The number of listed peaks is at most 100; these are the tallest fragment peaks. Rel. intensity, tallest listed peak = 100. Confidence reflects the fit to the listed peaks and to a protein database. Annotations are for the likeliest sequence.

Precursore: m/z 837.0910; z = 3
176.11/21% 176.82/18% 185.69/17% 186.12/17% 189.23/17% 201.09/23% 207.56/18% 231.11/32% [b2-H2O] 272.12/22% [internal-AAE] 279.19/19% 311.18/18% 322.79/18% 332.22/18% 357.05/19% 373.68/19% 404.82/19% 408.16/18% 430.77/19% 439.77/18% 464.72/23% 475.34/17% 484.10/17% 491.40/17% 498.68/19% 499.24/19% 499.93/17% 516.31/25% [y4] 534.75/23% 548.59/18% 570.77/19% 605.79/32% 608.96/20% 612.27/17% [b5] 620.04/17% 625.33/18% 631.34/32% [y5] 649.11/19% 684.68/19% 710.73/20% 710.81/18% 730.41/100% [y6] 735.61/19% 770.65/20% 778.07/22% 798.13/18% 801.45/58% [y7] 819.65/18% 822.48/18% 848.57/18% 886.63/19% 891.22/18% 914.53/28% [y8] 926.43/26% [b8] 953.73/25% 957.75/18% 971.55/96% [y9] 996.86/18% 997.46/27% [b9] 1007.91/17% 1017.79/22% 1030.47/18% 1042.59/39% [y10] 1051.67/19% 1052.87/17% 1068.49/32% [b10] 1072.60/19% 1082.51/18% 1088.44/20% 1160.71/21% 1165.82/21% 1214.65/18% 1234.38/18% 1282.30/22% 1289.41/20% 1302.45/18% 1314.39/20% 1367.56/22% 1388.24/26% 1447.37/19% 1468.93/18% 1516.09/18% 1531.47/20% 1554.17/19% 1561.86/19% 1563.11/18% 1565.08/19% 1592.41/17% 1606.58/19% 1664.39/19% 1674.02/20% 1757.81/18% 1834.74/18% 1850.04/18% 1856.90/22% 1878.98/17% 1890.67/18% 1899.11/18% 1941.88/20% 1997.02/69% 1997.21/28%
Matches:
1. FTAEYSNLAAAAEQAGLAVDQQLK	probable
Modified residues: none | Molecular formula: C110H173N29O38 | Calculated mass: 2508.2496 Da | Error: +0.6 ppm | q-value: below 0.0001 | Precursor neutral mass: 2508.251 Da

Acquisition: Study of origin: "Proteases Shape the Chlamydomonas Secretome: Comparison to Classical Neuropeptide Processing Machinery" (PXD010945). The sample comes from Chlamydomonas reinhardtii. Experimental condition: material: soluble secretome of mating gametes; extract: SDS-PAGE gel slice, tryptic digest. Protease for the digest: trypsin. These spectra were measured on Orbitrap Fusion.